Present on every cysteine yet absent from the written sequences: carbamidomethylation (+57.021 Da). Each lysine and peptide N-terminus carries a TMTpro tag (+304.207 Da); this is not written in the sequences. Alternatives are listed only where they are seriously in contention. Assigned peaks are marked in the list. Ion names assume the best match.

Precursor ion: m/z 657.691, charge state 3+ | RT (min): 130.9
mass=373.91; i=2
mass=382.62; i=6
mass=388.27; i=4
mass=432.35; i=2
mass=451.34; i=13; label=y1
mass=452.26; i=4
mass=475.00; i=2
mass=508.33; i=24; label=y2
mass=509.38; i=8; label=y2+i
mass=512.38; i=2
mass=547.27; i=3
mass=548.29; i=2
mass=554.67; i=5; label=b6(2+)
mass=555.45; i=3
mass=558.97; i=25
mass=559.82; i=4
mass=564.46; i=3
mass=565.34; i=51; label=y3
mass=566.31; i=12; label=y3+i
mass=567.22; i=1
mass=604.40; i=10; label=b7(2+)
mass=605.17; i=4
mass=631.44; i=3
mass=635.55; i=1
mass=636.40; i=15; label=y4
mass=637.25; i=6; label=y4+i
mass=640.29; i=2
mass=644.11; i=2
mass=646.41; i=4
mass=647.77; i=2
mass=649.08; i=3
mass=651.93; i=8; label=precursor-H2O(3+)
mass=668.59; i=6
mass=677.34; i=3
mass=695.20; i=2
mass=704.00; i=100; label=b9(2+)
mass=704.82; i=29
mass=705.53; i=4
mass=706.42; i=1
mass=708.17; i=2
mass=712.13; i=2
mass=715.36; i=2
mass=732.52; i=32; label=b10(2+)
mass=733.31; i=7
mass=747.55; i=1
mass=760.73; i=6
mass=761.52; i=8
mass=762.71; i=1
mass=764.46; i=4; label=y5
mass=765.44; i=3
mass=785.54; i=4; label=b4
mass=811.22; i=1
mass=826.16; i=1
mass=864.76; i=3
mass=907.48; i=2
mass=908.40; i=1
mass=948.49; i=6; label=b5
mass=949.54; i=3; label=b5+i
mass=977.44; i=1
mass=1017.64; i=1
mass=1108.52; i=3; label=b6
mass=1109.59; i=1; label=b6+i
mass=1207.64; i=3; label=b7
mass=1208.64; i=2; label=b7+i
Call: FYGLYCVQAGGK
Est. probability: 0.99
Elemental formula: C79[13C]14H141N17[15N]4O23S | Monoisotopic mass: 1970.0581 Da | Share of listed intensity explained: 64% | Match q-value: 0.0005 | Source protein: Phosphatidylinositol 4-phosphate 5-kinase type-1 alpha (PIP5K1A, Q99755) | Protein positions: 226-237 | Observed mass: 1970.051 Da

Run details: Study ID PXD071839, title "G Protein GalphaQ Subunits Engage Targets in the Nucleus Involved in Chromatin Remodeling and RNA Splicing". The sample was taken from Homo sapiens. Proximity labeling screen to identify signaling partners of the G protein alpha subunit Galphaq in HEK293A cells using TurboID fused to wild-type or constitutively active (Q209L) Galphaq, with a plasma membrane-targeted TurboID-CaaX as a non-specific control, each in triplicate. Biotinylated proteins were captured by streptavidin and quantified by TMT10plex multiplexed LC-MS/MS. The sample: strain: HEK293A; material: cells; extract: streptavidin pulldown of biotinylated proteins; multiplexed conditions: Galphaq(Q209L)-TurboID, Galphaq(wild type)-TurboID, TurboID-CaaX control. Peptides were generated by digestion with trypsin. MS2 spectra: CID, acquired on Orbitrap Fusion. Fragments were measured at unit resolution, so match them within 0.5 m/z.